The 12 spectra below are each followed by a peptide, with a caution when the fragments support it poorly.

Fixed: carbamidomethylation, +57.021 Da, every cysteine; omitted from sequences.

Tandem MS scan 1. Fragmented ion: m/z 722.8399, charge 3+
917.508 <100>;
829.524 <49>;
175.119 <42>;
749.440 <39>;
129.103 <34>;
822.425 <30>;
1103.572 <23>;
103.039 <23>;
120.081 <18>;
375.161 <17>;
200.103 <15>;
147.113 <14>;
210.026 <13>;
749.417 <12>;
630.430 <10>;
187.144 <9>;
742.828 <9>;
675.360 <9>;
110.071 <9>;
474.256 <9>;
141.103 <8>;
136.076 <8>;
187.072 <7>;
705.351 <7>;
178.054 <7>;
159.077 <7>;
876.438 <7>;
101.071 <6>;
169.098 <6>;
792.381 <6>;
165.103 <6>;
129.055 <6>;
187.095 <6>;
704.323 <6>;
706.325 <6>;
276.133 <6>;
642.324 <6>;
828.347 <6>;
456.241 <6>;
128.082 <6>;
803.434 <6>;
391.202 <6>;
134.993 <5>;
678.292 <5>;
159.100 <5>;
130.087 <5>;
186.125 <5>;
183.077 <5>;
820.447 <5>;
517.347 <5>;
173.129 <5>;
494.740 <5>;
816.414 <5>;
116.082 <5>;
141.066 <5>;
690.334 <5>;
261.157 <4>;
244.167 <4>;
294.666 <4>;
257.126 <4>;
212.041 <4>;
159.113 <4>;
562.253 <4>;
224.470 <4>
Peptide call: unknown

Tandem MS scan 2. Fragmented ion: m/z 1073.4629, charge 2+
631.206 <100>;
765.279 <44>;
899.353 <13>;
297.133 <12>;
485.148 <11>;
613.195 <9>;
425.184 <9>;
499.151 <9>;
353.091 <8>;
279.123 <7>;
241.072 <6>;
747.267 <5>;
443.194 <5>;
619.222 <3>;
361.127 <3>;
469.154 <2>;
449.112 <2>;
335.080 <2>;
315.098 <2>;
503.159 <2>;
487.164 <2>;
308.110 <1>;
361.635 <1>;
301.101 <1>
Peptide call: unidentified

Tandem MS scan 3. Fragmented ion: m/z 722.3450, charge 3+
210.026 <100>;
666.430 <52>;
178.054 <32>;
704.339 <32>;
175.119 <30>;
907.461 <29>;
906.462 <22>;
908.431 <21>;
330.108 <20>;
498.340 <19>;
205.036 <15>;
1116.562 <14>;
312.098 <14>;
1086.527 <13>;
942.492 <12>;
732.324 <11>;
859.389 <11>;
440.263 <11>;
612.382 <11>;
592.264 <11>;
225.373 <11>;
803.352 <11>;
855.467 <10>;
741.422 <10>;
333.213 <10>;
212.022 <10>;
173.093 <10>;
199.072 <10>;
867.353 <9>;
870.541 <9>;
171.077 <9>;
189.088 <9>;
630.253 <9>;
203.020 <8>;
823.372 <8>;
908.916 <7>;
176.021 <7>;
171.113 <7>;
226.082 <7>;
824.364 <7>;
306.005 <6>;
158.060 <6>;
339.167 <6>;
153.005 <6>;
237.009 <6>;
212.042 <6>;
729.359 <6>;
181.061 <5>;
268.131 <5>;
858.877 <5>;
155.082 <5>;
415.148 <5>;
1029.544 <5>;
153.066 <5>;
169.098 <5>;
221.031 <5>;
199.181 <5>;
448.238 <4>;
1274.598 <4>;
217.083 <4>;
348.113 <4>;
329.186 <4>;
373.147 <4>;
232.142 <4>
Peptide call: ESESGNKNTTSSSNENPILR with an M+1 precursor (90%)
Molecular formula: C85H142N28O38 | Order not shown by the fragments: E1-S2, E3-K7, N8-T10, P17-L19
Ion assignments:
- 175.119: y1
- 498.340: y4
- 612.382: y5
- 741.422: y6
- 855.467: y7
- 942.492: y8
- 1029.544: y9
- 1116.562: y10
- 217.083: b2
- 732.324: b7
- 199.072: b2-H2O
- 415.148: b4-H2O
- 189.088: a2

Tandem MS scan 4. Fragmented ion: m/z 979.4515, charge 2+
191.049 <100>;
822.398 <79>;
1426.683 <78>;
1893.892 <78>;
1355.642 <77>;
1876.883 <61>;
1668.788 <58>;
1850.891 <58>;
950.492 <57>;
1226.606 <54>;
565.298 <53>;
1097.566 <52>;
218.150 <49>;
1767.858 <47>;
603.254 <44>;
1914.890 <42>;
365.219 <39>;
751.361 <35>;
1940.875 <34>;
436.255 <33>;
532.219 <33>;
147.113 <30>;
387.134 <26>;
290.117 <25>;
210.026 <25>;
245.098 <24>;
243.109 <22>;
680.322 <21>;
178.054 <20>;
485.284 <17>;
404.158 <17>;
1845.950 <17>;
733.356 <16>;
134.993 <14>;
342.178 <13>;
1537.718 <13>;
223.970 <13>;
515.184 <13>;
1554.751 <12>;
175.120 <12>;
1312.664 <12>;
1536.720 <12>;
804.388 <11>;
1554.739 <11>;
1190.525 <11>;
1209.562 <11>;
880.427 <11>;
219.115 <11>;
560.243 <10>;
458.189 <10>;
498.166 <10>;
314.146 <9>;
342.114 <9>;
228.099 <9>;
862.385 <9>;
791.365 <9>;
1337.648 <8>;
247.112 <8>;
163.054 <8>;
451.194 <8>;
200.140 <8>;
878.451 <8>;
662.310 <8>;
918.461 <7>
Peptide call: no peptide assigned

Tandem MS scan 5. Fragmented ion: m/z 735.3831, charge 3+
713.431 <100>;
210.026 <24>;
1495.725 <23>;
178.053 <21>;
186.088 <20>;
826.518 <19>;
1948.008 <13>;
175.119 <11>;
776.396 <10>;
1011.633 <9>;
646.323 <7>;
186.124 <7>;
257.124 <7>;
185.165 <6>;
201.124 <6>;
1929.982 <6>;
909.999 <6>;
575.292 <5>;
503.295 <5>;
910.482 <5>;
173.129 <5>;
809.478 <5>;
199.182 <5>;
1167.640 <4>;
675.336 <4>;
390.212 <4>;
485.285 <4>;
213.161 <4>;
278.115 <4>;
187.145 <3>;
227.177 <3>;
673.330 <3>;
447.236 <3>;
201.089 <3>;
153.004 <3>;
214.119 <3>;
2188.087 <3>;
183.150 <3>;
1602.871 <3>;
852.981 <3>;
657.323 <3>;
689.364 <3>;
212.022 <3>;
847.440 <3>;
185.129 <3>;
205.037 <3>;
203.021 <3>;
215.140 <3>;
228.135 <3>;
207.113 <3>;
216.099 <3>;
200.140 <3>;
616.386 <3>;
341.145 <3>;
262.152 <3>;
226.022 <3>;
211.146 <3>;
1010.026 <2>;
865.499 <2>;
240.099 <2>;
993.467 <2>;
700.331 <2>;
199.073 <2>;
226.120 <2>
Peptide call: unknown

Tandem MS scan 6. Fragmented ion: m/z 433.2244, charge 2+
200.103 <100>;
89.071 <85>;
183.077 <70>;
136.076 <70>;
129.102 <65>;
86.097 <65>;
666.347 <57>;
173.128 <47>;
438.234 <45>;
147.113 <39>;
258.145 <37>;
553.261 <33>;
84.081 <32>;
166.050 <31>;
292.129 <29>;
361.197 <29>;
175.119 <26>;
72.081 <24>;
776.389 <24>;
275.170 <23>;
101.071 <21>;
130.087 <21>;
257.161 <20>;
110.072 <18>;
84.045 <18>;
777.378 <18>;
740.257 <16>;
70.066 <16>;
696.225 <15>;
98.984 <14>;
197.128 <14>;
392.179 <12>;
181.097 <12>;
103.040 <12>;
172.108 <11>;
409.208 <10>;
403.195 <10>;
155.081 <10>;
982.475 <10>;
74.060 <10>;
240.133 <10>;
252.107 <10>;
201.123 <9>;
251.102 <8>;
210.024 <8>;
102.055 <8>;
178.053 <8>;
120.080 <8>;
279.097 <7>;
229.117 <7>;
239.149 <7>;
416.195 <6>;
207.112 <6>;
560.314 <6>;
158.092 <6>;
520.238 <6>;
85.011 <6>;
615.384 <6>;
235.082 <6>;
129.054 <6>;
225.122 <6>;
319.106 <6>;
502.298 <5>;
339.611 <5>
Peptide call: AQLDYQK (90%)
Molecular formula: C38H60N10O13 | Precursor error: +0.1 ppm | Protein: S-adenosylmethionine synthase 1 (SAM1, P10659) | Location: 62-68 | Order not shown by the fragments: A1-Q2
Ion assignments:
- 147.113: y1
- 275.170: y2
- 438.234: y3
- 553.261: y4
- 666.347: y5
- 200.103: b2
- 129.102: y1-H2O
- 130.087: y1-NH3
- 257.161: y2-H2O
- 258.145: y2-NH3
- 776.389: y6-H2O
- 777.378: y6-NH3
- 183.077: b2-NH3
- 172.108: a2
- 201.123: LD-CO internal
- 229.117: LD internal
- 251.102: DY-CO internal
- 279.097: DY internal
- 292.129: YQ internal
- 392.179: LDY internal
- 520.238: QLDY internal
- 84.045: Imm-Q-NH3
- 84.081: Imm-K-NH3
- 86.097: Imm-L/I
- 101.071: Imm-Q
- 136.076: Imm-Y

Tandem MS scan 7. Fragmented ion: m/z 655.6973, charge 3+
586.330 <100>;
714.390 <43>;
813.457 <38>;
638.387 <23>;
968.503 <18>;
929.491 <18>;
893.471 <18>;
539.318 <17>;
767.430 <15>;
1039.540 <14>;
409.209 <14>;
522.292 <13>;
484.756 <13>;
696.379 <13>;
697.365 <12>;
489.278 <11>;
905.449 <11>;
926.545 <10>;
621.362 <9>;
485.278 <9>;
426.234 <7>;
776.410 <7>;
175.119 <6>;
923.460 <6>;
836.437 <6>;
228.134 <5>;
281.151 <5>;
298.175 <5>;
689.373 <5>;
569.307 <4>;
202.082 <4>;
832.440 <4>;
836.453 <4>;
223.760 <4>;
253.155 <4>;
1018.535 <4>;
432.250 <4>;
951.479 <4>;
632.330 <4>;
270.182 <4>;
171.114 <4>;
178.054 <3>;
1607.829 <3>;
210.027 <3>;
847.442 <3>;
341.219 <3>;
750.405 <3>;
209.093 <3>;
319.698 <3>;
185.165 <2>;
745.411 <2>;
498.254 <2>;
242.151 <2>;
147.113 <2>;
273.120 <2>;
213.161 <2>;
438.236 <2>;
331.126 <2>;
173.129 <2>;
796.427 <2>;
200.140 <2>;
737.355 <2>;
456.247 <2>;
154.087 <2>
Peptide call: unidentified

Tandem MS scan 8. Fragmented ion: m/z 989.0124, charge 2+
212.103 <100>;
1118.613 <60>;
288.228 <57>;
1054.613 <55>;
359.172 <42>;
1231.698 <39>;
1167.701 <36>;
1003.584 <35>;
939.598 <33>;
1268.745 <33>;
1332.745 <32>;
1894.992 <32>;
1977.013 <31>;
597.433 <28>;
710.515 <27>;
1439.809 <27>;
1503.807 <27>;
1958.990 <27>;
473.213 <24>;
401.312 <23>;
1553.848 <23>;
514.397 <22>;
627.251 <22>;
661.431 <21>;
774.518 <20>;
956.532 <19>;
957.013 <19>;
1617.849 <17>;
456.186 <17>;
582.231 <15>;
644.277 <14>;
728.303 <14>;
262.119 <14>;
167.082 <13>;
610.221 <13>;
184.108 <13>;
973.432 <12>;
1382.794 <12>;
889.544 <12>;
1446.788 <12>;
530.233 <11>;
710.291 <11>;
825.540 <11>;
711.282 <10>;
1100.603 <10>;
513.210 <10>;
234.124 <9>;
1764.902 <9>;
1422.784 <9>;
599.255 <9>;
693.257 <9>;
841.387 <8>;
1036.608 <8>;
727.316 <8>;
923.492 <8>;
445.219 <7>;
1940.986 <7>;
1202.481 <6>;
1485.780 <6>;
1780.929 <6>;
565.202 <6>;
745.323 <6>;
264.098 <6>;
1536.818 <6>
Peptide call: unidentified

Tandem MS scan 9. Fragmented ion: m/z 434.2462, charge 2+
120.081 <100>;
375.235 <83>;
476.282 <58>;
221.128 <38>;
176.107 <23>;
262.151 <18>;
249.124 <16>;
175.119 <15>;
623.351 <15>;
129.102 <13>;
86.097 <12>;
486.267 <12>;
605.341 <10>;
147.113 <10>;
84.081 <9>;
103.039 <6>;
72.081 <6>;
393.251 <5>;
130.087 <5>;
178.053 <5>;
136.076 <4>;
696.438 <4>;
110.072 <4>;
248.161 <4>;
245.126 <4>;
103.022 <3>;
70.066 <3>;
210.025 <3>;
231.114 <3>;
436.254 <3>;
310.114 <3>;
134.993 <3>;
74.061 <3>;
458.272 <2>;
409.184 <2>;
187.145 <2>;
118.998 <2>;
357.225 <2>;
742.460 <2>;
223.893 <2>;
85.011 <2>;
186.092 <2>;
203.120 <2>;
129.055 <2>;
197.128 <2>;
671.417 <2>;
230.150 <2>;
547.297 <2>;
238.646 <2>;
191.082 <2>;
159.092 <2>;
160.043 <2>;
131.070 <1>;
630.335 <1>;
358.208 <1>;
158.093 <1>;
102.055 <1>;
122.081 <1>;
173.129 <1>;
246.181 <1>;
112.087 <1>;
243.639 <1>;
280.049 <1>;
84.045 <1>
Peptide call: unidentified

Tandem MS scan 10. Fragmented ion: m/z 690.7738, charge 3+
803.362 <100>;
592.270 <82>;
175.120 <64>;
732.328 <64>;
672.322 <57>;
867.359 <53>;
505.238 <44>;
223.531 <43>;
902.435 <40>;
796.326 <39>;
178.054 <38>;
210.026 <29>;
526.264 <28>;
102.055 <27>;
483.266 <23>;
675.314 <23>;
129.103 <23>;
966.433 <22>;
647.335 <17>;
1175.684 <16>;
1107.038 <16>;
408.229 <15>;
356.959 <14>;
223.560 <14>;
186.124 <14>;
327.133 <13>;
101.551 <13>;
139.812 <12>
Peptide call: unidentified

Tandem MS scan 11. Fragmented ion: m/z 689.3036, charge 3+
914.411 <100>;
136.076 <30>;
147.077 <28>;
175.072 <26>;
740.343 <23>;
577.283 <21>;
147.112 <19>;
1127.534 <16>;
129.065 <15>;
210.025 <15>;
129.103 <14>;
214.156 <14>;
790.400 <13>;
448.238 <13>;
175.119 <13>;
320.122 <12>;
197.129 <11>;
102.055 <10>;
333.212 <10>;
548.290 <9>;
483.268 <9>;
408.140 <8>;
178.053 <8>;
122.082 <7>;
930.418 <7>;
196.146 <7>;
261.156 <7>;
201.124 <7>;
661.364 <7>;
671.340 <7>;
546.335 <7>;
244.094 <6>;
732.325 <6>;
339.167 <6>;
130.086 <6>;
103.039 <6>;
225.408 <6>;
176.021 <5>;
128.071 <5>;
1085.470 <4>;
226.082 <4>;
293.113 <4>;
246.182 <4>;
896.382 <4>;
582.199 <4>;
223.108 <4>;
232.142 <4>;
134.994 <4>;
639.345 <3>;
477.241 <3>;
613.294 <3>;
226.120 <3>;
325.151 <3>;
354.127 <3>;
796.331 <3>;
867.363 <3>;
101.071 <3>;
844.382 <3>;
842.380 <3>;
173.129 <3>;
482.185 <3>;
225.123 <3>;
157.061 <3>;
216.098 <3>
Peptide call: unassigned

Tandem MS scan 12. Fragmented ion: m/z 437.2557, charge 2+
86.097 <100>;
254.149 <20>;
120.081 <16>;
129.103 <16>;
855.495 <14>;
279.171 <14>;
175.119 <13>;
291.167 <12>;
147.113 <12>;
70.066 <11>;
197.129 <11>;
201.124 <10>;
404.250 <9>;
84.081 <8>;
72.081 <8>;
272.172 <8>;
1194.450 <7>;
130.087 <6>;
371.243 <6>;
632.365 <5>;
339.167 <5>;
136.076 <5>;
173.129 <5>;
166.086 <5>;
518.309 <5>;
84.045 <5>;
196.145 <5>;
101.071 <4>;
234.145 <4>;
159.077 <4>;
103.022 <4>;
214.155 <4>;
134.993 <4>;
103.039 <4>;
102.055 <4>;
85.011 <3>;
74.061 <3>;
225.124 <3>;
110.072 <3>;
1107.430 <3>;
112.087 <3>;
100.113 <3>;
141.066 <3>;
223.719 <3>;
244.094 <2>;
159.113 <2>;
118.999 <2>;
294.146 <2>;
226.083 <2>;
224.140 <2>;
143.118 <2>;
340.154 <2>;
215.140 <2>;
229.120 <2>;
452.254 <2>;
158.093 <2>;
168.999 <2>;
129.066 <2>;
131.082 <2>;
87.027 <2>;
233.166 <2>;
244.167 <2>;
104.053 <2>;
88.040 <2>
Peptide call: QLDILGSK (90%)
Molecular formula: C38H68N10O13 | Precursor error: +0.1 ppm | Protein: Pumilio homology domain family member 4 (PUF4, P25339) | Location: 584-591 | Order not shown by the fragments: Q1-L2, D3-I4
Ion assignments:
- 147.113: y1
- 234.145: y2
- 291.167: y3
- 404.250: y4
- 632.365: y6
- 129.103: y1-H2O
- 130.087: y1-NH3
- 224.140: b2-H2O
- 225.124: b2-NH3
- 339.167: b3-H2O
- 340.154: b3-NH3
- 452.254: b4-H2O
- 101.071: a1
- 214.155: a2
- 84.045: Imm-Q-NH3
- 84.081: Imm-K-NH3
- 86.097: Imm-L/I
- 88.040: Imm-D

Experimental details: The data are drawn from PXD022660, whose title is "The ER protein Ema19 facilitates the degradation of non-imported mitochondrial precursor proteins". Species in the dataset: Chlamydomonas reinhardtii and Saccharomyces cerevisiae. Yeast grown in full glucose medium, glass-bead lysis, GFP-Trap pull-down, on-bead trypsin digest, C18 stage tips; 30 cm C18 column, 90 min gradient, Q Exactive HF, data-dependent top15 HCD. Proteolysis was carried out with trypsin. Recorded on Q Exactive HF. The peak lists were processed by MaxQuant, which moves fragments of known charge to their 1+ m/z.